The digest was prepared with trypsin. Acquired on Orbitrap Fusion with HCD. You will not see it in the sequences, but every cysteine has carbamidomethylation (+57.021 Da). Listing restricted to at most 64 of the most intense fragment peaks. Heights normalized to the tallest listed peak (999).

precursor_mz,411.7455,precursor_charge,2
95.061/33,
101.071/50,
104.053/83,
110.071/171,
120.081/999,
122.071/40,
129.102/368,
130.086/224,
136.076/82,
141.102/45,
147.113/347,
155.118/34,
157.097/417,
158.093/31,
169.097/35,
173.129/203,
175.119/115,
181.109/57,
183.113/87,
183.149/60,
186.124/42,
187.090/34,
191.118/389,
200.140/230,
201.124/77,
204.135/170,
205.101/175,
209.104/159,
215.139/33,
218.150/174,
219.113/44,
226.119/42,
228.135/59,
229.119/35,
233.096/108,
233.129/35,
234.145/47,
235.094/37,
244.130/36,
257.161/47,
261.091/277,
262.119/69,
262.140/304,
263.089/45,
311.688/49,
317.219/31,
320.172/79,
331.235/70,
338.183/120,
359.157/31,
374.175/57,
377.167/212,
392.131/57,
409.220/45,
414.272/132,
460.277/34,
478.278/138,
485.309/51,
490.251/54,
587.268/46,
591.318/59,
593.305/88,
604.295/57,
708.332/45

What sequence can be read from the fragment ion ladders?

The 2+ precursor at m/z 411.7455 corresponds to a neutral mass of 821.476 Da.

y ladder as read from the C-terminus, with water plus a proton (19.018) as the base:
y1 147.113: +128.095 = K
y2 204.135: +57.022 = G
y3 317.219: +113.084 = L/I
y4 414.272: +97.053 = P
y5 485.309: +71.037 = A
Difference between MH+ and the last y ion: 337.17 = a stretch that the mass alone does not identify

The b ladder begins at 1.007 (a proton) and is read from the N-terminus:
b2 201.124: +200.117 = a mass that would fit L/I + S, or T + V
b3 338.183: +137.059 = H
b4 409.220: +71.037 = A

Partial sequence: <200.117>HAPLGK. Read L as L or I.

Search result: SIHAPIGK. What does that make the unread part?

SI accounts for the 200.117 gap (calc. 200.116).
Calculated mass 821.476 Da; observed 821.476 Da.

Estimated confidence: 0.99
Fragment assignments:
| m/z | ion |
|---|---|
| 129.102 | y1-H2O |
| 147.113 | y1 |
| 130.086 | y1-NH3 |
| 173.129 | a2 |
| 110.071 | imm H |
| 204.135 | y2 |
| 414.272 | y4 |
| 338.183 | b3 |
| 183.113 | b2-H2O |
| 320.172 | b3-H2O |
| 201.124 | b2 |
| 485.309 | y5 |
| 311.688 | y6²⁺ |
| 409.220 | b4 |
| 186.124 | y2-H2O |
| 317.219 | y3 |